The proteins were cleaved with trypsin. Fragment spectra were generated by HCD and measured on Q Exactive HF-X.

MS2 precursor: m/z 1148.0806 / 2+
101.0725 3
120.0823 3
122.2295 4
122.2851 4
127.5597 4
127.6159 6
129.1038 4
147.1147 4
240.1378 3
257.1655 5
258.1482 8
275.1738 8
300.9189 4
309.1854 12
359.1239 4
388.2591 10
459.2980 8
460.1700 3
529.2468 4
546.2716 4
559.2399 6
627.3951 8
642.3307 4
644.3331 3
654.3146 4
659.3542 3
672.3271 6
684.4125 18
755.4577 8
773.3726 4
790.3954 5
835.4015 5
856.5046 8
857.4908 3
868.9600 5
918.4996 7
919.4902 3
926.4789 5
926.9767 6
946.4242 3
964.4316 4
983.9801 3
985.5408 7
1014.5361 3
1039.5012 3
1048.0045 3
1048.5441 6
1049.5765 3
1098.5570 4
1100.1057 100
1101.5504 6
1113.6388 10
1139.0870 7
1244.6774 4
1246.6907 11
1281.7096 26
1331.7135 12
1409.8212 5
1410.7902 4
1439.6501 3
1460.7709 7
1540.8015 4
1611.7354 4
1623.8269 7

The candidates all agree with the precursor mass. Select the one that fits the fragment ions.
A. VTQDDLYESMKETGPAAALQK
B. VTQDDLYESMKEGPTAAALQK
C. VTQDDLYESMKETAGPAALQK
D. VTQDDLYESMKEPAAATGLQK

(C)
Looking at matched b and y ions, we get 18 for A, 18 for B, 20 for C and 17 for D.

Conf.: very strong, 99%
Peak annotations: y1 +K = 147.1147, y2 +Q = 275.1738, y3 +L = 388.2591, y4 +A = 459.2980, y6 +PA = 627.3951, y7 +G = 684.4125, y8 +A = 755.4577, y9 +T = 856.5046, y10 +E = 985.5408, y11 +K = 1113.6388, y12 +M = 1244.6774, y13 +S = 1331.7135, y14 +E = 1460.7709, y15 +Y = 1623.8269, y16++ +L = 868.9600, y17++ +D = 926.4789, y18++ +D = 983.9801, y19++ +Q = 1048.0045, b5 = 559.2399, b6 +L = 672.3271, b7 +Y = 835.4015, b8 +E = 964.4316, b12 = 1439.6501, b14 +TA = 1611.7354, y1-H2O = 129.1038, y2-H2O = 257.1655, y2-NH3 = 258.1482, y19-NH3++ = 1039.5012, b6-H2O = 654.3146, b8-H2O = 946.4242, a6 = 644.3331, PAA internal = 240.1378, QDD internal = 359.1239, TQDD internal = 460.1700, imm(Q) = 101.0725, y17++ M+1 = 926.9767